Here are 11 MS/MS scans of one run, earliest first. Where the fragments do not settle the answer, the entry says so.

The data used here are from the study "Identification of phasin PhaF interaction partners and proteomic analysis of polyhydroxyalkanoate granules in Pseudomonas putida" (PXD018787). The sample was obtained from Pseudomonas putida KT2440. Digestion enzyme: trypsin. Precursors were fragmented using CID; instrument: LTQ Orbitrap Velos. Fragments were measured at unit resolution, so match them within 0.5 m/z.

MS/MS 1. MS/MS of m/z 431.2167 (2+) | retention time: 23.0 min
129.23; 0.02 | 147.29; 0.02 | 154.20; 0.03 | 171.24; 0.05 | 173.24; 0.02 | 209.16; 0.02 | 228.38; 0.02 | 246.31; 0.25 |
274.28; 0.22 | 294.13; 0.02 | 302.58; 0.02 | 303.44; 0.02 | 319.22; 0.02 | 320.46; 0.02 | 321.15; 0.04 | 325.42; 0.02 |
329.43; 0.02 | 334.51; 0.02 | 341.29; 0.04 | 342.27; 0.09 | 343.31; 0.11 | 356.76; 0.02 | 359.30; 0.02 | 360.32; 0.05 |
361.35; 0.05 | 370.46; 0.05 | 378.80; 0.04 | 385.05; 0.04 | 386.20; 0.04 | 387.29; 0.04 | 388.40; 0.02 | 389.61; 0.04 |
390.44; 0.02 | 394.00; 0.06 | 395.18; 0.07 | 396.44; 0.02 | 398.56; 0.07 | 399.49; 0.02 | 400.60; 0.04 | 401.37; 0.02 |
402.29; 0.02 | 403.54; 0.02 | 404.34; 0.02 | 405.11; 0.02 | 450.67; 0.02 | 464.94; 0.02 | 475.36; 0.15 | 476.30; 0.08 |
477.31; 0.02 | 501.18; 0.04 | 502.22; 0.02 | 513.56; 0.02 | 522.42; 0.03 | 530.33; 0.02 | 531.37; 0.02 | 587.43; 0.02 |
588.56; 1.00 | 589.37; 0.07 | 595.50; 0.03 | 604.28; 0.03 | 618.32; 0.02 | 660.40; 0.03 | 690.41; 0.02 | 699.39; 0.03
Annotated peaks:
588.56  y5
246.31  y2
274.28  b2
475.36  y4
343.31  y3-NH3
342.27  y3-H2O
589.37  y5 iso1
360.32  y3
387.29  b3
699.39  y6-H2O
Top hit: [Carbamidomethyl]-SEIDNVK - likely; else SE[Carbamidomethyl]IDNVK - unlikely
The doubt is over which residue is modified.

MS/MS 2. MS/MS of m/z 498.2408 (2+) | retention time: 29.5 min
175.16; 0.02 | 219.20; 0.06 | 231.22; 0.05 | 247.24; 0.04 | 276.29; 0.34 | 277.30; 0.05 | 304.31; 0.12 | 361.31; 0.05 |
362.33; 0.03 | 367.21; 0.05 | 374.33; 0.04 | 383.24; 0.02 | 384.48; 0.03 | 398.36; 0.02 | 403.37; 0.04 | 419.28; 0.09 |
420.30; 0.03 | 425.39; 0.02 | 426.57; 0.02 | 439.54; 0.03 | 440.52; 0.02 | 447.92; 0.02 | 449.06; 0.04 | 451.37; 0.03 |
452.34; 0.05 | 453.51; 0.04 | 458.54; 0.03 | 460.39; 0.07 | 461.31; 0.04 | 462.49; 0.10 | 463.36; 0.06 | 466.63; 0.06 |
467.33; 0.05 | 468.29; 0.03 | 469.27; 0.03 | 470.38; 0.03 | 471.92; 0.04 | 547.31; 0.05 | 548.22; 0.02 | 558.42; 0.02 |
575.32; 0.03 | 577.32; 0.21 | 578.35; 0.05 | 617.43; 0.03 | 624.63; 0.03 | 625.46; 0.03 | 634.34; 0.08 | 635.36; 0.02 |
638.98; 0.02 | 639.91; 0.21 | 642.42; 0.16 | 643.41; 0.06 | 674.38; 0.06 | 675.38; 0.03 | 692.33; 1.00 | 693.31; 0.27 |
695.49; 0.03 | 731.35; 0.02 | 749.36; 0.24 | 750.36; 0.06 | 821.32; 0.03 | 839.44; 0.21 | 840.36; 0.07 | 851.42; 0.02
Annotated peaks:
749.36  y6
634.34  y5
460.39  y3
219.20  a2
750.36  y6 iso1
547.31  y4
361.31  y2
247.24  b2
821.32  b7
175.16  y1
731.35  y6-H2O
548.22  y4 iso1
Top hit: VFDSSVE[Carbamidomethyl]R - unlikely; else [Carbamidomethyl]-VFDSSVER - unlikely; else VFD[Carbamidomethyl]SSVER - unlikely
The doubt is over which residue is modified.

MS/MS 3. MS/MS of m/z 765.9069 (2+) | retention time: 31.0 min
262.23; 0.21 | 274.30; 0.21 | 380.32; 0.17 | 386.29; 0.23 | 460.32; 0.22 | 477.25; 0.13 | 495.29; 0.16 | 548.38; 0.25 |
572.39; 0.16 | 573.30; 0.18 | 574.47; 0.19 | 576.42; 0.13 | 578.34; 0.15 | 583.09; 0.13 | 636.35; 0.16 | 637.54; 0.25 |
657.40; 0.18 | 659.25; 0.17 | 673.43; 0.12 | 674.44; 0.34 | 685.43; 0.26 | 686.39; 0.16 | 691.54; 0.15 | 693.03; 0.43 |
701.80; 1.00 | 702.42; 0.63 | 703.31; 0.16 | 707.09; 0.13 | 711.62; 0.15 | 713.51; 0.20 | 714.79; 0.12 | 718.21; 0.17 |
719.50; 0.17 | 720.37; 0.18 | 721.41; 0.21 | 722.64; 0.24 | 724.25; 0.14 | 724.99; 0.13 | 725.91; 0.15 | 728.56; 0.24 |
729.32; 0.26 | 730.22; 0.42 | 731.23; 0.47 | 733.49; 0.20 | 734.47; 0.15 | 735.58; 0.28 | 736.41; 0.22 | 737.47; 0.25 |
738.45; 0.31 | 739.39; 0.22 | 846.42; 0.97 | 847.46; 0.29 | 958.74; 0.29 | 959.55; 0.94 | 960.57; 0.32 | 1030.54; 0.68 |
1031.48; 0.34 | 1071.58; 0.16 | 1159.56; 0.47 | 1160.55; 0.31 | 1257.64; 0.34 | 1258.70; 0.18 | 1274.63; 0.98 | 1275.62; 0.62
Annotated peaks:
701.80  y12^2
1274.63  y11
846.42  y7
959.55  y8
1030.54  y9
1275.62  y11 iso1
1159.56  y10
1031.48  y9 iso1
674.44  y6
1257.64  b11
960.57  y8 iso1
1160.55  y10 iso1
847.46  y7 iso1
685.43  b6
460.32  y4
274.30  y2
657.40  y6-NH3 or a6
1258.70  b11 iso1
573.30  y5
1071.58  b9
572.39  b5
Top hit: KKDEALD[Carbamidomethyl]TLGEVR - likely

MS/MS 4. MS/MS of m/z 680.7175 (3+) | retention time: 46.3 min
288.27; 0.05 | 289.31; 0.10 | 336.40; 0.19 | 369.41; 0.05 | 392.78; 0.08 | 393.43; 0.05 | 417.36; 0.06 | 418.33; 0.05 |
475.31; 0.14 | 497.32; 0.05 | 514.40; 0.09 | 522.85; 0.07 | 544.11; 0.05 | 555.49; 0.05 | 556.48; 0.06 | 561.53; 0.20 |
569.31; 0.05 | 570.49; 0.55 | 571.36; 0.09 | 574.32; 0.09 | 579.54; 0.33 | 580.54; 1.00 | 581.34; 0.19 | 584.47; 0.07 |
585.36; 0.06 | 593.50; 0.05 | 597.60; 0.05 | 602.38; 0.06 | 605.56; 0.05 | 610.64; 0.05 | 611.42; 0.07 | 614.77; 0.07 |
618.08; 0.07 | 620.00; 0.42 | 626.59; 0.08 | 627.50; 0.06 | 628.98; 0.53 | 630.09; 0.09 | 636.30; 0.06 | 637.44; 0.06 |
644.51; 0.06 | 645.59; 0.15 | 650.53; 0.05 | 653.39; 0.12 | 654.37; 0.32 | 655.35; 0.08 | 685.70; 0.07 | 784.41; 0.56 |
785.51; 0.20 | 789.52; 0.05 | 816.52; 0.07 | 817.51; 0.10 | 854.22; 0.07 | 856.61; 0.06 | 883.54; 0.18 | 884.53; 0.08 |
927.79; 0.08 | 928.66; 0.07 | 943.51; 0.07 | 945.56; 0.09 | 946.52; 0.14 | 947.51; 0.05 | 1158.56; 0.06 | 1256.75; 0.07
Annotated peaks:
784.41  y7
570.49  b12-H2O^2
628.98  b13^2
620.00  b13-H2O^2
579.54  b12^2
654.37  y6-NH3
785.51  y7 iso1
336.40  y6^2
883.54  y8
475.31  y4
653.39  y6-H2O
289.31  y2
574.32  y5
884.53  y8 iso1
655.35  y6-NH3 iso1
927.79  y18^2
392.78  y7^2
522.85  b11^2
943.51  b10
1256.75  b13
685.70  b14^2
856.61  y16^2
Top hit: SVAAASVK[Carbamidomethyl]TATLVLPVGENR - possible; else [Carbamidomethyl]-SVAAASVKTATLVLPVGENR - unlikely
The doubt is over which residue is modified.

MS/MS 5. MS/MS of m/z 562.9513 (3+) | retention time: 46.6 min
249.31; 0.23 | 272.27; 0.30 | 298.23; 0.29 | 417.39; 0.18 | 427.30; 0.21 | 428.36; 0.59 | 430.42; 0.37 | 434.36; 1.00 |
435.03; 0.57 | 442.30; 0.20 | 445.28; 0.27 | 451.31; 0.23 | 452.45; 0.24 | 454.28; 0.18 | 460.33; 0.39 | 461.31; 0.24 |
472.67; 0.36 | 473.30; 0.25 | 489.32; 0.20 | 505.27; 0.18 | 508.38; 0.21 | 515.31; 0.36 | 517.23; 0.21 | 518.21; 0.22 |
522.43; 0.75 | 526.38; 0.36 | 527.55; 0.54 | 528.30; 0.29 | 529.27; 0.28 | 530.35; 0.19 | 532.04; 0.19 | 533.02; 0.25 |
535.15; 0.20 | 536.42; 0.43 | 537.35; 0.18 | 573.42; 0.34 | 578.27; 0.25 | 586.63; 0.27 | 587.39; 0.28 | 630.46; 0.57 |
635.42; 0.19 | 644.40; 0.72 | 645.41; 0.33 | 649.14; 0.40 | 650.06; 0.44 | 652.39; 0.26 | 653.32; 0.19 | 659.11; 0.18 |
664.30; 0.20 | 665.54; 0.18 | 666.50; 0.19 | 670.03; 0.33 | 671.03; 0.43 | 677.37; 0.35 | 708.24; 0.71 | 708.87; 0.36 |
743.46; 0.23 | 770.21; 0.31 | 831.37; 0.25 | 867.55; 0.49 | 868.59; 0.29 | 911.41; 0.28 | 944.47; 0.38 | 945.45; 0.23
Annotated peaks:
522.43  b9^2
644.40  y6
708.24  b13^2
428.36  y4
630.46  b11^2
944.47  b8
472.67  b8^2
515.31  y5
645.41  y6 iso1
272.27  y2
831.37  b7
452.45  b4
743.46  y7
945.45  b8 iso1
659.11  b12^2 or y12-H2O^2
Top hit: [Carbamidomethyl]-AHSVTDYLVESGVPR - possible; else AH[Carbamidomethyl]SVTDYLVESGVPR - unlikely
The doubt is over which residue is modified.

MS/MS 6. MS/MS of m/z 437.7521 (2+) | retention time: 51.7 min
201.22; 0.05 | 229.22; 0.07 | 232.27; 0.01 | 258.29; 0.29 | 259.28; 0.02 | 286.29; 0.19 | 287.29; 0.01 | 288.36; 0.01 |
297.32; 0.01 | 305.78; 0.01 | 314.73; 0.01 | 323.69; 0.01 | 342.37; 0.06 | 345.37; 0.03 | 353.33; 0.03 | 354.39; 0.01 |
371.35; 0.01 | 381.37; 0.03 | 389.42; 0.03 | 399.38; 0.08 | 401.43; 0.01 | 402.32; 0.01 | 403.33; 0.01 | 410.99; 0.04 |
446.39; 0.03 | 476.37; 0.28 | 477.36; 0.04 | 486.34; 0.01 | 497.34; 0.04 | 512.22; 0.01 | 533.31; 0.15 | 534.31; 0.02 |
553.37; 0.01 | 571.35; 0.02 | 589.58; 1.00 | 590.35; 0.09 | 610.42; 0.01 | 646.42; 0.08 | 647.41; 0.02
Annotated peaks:
589.58  y5
258.29  a2
476.37  y4
286.29  b2
399.38  b3
477.36  y4 iso1
381.37  b3-H2O
389.42  y3
Top hit: [Carbamidomethyl]-DLLSTLR - unlikely; else D[Carbamidomethyl]LLSTLR - unlikely
The doubt is over which residue is modified.

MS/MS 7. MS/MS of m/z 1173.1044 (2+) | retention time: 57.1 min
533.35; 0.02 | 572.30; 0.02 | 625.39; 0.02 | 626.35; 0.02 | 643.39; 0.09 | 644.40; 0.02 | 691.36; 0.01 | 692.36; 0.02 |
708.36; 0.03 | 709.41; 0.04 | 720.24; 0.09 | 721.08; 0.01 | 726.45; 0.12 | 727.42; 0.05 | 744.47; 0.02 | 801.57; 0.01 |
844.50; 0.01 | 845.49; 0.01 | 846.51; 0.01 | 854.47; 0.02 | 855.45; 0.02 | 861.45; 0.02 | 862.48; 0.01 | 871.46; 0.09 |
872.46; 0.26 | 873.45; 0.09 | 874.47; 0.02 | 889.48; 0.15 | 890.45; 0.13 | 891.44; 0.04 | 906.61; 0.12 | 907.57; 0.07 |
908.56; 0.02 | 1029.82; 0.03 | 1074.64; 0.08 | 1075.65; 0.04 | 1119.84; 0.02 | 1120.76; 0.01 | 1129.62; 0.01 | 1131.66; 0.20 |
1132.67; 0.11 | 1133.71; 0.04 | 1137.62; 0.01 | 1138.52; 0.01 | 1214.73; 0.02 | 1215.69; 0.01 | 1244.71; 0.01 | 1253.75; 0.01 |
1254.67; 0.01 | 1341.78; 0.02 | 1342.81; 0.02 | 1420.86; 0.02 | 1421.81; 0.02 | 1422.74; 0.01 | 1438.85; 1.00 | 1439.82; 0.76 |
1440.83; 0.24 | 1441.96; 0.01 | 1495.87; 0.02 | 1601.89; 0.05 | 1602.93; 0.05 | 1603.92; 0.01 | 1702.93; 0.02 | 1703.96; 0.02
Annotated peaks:
1438.85  y14
1131.66  y11
889.48  b8-H2O
726.45  b7-H2O
906.61  y8
1132.67  y11 iso1
643.39  b6
720.24  y14^2
1074.64  y10
1601.89  y15
1602.93  y15 iso1
1075.65  y10 iso1
1029.82  y20^2
625.39  b6-H2O
1703.96  y16 iso1
644.40  b6 iso1
1702.93  y16
1341.78  y13
744.47  b7
1342.81  y13 iso1
Top hit: [Carbamidomethyl]-TELGNATYPPLGPAPGTYVLTR - unlikely; else TE[Carbamidomethyl]LGNATYPPLGPAPGTYVLTR - unlikely
The doubt is over which residue is modified.

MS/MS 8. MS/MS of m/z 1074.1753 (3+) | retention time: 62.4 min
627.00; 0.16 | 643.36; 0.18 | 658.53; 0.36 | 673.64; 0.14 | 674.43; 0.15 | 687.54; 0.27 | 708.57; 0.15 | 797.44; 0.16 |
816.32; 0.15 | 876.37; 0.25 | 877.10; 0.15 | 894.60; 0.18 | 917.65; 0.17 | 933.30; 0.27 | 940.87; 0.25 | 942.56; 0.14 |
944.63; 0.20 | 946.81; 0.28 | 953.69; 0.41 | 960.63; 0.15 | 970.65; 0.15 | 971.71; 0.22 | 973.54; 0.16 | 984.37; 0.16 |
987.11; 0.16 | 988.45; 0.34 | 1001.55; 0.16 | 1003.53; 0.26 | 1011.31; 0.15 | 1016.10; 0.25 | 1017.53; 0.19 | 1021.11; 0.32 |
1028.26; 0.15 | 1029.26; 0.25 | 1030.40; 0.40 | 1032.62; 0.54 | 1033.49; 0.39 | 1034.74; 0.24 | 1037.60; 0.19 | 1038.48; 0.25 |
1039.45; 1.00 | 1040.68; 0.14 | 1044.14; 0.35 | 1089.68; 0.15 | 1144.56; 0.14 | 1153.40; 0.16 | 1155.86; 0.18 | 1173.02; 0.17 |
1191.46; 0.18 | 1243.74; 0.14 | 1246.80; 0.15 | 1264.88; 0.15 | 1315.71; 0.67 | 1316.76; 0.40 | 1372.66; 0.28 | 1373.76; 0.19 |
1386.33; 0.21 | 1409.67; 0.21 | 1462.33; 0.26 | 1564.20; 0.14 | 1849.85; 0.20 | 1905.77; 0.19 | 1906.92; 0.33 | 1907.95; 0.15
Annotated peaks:
1315.71  y14
1032.62  y11
953.69  b17^2
1316.76  y14 iso1
1033.49  y11 iso1
658.53  y14^2
988.45  y20^2
1003.53  b9
876.37  y9
944.63  b17-H2O^2
1905.77  b17
1173.02  b22^2
Top hit: [Carbamidomethyl]-AGVEAQYNIDQGDTEWAPSVGVGLNFGGSPK - unlikely; else AGVE[Carbamidomethyl]AQYNIDQGDTEWAPSVGVGLNFGGSPK - unlikely; else AGVEAQYNID[Carbamidomethyl]QGDTEWAPSVGVGLNFGGSPK - unlikely
The doubt is over which residue is modified.

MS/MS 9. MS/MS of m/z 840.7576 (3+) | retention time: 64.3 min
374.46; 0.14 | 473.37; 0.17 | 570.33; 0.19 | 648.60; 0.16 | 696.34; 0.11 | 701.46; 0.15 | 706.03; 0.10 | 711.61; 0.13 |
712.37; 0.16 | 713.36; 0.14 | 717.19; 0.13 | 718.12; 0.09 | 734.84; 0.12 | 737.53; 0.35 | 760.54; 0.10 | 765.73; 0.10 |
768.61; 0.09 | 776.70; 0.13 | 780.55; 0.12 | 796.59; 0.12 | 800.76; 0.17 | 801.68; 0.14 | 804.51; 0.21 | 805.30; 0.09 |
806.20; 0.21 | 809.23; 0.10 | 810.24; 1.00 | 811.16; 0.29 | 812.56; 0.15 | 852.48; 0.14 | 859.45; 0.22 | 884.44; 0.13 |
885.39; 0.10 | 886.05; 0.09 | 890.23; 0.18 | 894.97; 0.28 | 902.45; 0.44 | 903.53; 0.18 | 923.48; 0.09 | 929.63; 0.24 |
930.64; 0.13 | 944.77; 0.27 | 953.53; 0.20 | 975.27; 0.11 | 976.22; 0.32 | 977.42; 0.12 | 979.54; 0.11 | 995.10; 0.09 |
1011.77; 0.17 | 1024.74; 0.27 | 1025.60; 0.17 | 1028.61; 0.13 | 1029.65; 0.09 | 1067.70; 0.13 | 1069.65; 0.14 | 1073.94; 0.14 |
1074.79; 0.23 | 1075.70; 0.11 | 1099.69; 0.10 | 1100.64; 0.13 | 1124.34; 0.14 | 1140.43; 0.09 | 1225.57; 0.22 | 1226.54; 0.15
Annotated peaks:
810.24  y15^2
902.45  b9
976.22  y18^2
1024.74  b20^2
929.63  y8
1225.57  b12
570.33  b6
890.23  y16^2
903.53  b9 iso1
1011.77  y19^2
473.37  y4
648.60  y12^2
1226.54  b12 iso1
701.46  y6
711.61  b14^2
1028.61  y9
930.64  y8 iso1
884.44  b9-H2O
796.59  b16^2
975.27  b19^2
1099.69  y10
1029.65  y9 iso1
Top hit: GVQVDAN[Deamidated]GC[Carbamidomethyl]PPEPVAVVEEVVVQK - probable
Modifications: deamidation on N7 and carbamidomethylation on C9
Elemental formula: C109H178N28O38S
Calculated monoisotopic mass: 2519.2578 Da

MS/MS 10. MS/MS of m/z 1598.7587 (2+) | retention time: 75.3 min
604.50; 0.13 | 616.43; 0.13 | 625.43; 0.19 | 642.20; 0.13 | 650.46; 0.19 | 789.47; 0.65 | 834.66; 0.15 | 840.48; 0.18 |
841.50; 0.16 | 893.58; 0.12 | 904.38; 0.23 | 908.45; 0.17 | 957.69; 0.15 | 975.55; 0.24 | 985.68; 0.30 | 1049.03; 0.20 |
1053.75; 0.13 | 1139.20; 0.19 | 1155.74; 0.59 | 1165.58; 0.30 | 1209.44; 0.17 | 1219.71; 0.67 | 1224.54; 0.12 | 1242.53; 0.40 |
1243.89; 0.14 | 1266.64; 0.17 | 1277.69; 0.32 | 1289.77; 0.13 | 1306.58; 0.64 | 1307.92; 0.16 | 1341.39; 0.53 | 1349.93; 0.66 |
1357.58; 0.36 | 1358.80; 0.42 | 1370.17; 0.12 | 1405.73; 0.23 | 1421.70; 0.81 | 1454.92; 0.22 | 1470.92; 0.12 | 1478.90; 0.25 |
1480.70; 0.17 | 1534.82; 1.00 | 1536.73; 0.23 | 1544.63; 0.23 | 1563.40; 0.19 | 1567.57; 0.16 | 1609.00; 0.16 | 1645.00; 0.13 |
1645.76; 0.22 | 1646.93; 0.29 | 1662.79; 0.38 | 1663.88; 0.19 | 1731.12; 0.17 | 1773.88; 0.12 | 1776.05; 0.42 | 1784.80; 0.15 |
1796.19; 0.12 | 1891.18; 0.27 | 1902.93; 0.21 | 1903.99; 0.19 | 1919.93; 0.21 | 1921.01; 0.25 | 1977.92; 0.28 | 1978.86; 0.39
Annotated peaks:
1534.82  y15 or b12
1421.70  y14
1219.71  y12
1349.93  y24^2
789.47  y8
1306.58  y13
1776.05  b14
1978.86  b16 iso1
1662.79  y16 or b13
1277.69  b10
985.68  b8
1977.92  b16
1891.18  b15
1921.01  y18 iso1
975.55  y10
904.38  y9
1405.73  b11
1645.76  b13-NH3 or y16-NH3
1902.93  y18-NH3
1919.93  y18
625.43  y7-NH3
1563.40  y27^2
1903.99  y18-NH3 iso1
957.69  a8
1645.00  b13-H2O or y16-H2O
642.20  y7
1773.88  y17-H2O
Top hit: AWQLPLFEEYQEQLDSPFADM[Oxidation]GNIGGPK - probable
Modifications: oxidation on M21
Elemental formula: C145H210N34O46S
Calculated monoisotopic mass: 3195.4859 Da

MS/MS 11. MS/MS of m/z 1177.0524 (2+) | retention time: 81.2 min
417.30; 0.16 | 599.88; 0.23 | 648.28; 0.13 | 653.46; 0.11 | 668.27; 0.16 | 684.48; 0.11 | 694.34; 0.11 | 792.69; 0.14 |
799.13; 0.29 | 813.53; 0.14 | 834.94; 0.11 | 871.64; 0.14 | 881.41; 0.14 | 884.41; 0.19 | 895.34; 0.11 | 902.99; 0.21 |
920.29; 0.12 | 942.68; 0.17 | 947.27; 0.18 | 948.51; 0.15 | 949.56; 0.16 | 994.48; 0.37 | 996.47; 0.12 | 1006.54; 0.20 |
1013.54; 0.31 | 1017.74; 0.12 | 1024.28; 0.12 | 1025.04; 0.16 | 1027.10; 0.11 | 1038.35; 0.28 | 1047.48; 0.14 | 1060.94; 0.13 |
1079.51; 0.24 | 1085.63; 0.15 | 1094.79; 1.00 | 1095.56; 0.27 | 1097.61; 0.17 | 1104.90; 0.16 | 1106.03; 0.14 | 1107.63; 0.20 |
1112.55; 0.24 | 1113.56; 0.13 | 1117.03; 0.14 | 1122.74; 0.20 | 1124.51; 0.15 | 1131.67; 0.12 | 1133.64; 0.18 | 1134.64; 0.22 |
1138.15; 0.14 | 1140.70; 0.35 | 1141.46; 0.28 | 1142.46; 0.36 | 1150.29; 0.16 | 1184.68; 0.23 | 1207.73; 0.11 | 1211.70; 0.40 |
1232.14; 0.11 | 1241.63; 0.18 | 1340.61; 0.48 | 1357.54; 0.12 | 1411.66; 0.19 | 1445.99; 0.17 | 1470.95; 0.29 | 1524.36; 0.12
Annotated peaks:
1340.61  y12
1211.70  y11
1142.46  b11
1013.54  b10
1112.55  y10
884.41  y8
1411.66  y13
1241.63  b12
1124.51  b11-H2O
813.53  a8 or y7
1113.56  y10 iso1
996.47  b10-NH3
Top hit: ALAENNLDTAEVDLADAEANFF - likely